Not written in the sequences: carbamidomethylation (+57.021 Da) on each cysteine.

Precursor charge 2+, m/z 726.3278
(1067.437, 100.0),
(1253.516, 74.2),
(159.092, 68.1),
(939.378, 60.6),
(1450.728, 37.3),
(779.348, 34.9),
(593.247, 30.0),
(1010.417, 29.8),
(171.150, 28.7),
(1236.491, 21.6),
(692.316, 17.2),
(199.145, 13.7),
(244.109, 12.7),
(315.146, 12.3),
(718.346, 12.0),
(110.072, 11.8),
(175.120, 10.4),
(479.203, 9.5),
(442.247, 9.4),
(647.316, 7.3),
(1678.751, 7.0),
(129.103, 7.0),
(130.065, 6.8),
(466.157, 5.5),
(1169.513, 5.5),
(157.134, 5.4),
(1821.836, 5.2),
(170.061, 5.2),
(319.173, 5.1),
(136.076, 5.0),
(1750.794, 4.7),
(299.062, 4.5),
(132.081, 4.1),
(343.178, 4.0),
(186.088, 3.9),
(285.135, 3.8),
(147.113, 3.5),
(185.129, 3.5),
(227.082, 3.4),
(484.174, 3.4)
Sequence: VVWGACSVNCGSR
Confidence in the match: 99%
Next best: none
Formula: C59H94N20O19S2
Bonds covered: 10 of 12
Neutral mass: 1450.641 Da
Order not fixed by the main ion series: G11-S12
Interpreted peaks: 175.120 is y1 +R, 319.173 is y3 +GS, 479.203 is y4 +C, 593.247 is y5 +N, 692.316 is y6 +V, 779.348 is y7 +S, 939.378 is y8 +C, 1010.417 is y9 +A, 1067.437 is y10 +G, 1253.516 is y11 +W, 199.145 is b2 +VV, 442.247 is b4 +WG, 1236.491 is y11-17, 171.150 is a2, 244.109 is internal WG, 315.146 is internal WGA, 343.178 is internal VWG, 159.092 is imm(W)

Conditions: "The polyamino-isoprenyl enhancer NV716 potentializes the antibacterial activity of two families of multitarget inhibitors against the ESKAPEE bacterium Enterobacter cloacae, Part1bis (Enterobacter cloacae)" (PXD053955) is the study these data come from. Organism of origin: Enterobacter cloacae. The digestion used trypsin. Spectra from Q Exactive Plus. Peaks come from MaxQuant's processed lists, in which most multiply charged fragments are given as 1+.